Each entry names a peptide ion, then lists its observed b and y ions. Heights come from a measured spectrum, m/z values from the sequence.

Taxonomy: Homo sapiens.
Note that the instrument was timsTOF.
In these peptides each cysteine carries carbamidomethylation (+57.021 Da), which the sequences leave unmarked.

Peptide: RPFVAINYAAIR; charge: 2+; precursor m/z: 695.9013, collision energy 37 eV
288.2030 46 y2
571.3351 100 b5
593.3406 18 y5
684.4191 38 b6
707.3835 40 y6
798.4621 18 b7
820.4676 17 y7
891.5047 40 y8
961.5254 32 b8
990.5731 26 y9
1032.5625 15 b9
1103.5996 18 b10
1137.6415 28 y10
1216.6837 13 b11
1234.6942 13 y11

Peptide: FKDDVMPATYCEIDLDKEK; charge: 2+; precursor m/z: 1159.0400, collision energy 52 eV
276.1554 58 y2
391.1976 44 b3
404.2504 70 y3
605.2930 69 b5
632.3614 50 y5
736.3334 40 b6
747.3883 58 y6
833.3862 23 b7
989.5150 100 y8
1149.5457 86 y9
1168.5343 15 b10
1581.7465 10 y13

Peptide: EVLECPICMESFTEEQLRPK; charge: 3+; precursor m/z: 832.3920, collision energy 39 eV
229.1183 100 b2
342.2024 61 b3
400.2667 35 y3
450.2509 52 y7^2
471.2449 67 b4
617.8250 46 y10^2
631.2756 23 b5
728.3284 61 b6
770.4519 23 y6
827.8818 70 y13^2
884.4238 11 y14^2
899.4945 41 y7
932.9503 92 y15^2
1000.5422 41 y8
1012.9656 80 y16^2
1077.4868 85 y17^2
1134.0289 66 y18^2
1234.6426 50 y10

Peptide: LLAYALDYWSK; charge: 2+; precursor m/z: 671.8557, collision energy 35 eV
227.1754 80 b2
298.2125 75 b3
420.2242 83 y3
461.2758 92 b4
532.3130 81 b5
583.2875 27 y4
698.3144 58 y5
811.3985 100 y6
882.4356 71 y7
1045.4989 41 y8
1116.5360 45 y9
1229.6201 33 y10

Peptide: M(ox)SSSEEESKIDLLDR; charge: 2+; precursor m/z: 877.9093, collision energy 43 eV
322.1067 95 b3
403.2299 87 y3
409.1388 97 b4
516.3140 72 y4
538.1813 51 b5
631.3409 35 y5
744.4250 99 y6
796.2665 100 b7
872.5200 72 y7
883.2986 12 b8
959.5520 12 y8
1011.3936 37 b9
1088.5946 76 y9
1346.6798 84 y11

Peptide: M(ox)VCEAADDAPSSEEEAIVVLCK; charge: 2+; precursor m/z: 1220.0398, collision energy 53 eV
307.1435 23 y2
407.1418 100 b3
420.2275 69 y3
519.2960 74 y4
536.1843 77 b4
607.2214 51 b5
618.3643 66 y5
678.2585 31 b6
731.4484 52 y6
793.2855 50 b7
802.4855 51 y7
908.3124 46 b8
931.5281 39 y8
979.3495 28 b9
1060.5707 53 y9
1460.7301 58 y13

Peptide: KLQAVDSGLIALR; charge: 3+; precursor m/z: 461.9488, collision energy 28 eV
288.2030 28 y2
359.2401 88 y3
370.2449 45 b3
441.2820 23 b4
472.3242 100 y4
540.3504 31 b5
585.4083 65 y5
642.4297 41 y6
655.3774 95 b6
729.4617 36 y7
742.4094 42 b7
799.4308 55 b8
844.4887 43 y8
912.5149 31 b9

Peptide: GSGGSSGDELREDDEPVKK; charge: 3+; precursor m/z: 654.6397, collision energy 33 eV
275.2078 93 y2
471.3289 25 y4
558.2882 7 y9^2
566.7469 22 b12^2
600.3715 16 y5
734.2587 32 b9
736.8650 34 y12^2
746.2952 100 b15^2
765.3757 32 y13^2
808.8917 49 y14^2
852.4078 14 y15^2
880.9185 24 y16^2
909.4292 29 y17^2

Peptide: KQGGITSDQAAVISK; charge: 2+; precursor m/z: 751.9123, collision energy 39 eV
347.2289 100 y3
446.2973 45 y4
484.2878 63 b5
517.3344 35 y5
672.3675 32 b7
787.3945 62 b8
831.4570 26 y8
915.4531 25 b9
918.4891 26 y9
986.4902 59 b10
1019.5367 10 y10
1057.5272 60 b11
1156.5957 34 b12
1189.6423 25 y12
1246.6638 5 y13
1269.6797 5 b13